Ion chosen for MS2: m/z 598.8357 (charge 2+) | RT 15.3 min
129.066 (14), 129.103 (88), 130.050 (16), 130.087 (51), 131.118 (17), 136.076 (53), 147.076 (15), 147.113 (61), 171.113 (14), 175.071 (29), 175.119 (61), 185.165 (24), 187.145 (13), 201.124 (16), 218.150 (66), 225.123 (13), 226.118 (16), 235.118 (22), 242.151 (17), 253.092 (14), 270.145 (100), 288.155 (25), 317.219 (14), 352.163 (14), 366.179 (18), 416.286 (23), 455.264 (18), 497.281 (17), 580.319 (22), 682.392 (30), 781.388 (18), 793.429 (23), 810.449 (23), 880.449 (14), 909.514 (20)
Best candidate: SSLVQHEVVAK
Reliability: secure
Modifications: none
Formula: C52H89N15O17
Backbone bonds with an ion: 8 of 10
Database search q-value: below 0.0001
Observed mass: 1195.657 Da
Fragment ions: 129.103 (y1-H2O); 130.087 (y1-NH3); 147.076 (a2); 147.113 (y1); 171.113 (internal-VA); 175.071 (b2); 201.124 (y2-NH3); 218.150 (y2); 270.145 (b3-H2O); 288.155 (b3); 317.219 (y3); 366.179 (internal-HEV); 416.286 (y4); 455.264 (y8++); 682.392 (y6); 781.388 (b7); 793.429 (y7-NH3); 810.449 (y7); 880.449 (b8); 909.514 (y8)

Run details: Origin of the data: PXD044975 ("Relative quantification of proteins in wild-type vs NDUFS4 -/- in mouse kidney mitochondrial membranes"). Biological source: Mus musculus. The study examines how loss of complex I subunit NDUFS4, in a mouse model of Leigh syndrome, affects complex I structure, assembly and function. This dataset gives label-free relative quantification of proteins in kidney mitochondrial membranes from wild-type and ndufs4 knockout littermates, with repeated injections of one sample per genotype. Recorded for this sample: material: kidney mitochondrial membranes; genotype: wild type; health: healthy; time: age 4-5 weeks. The protease here was trypsin. Fragment spectra were generated by HCD and measured on Q Exactive HF.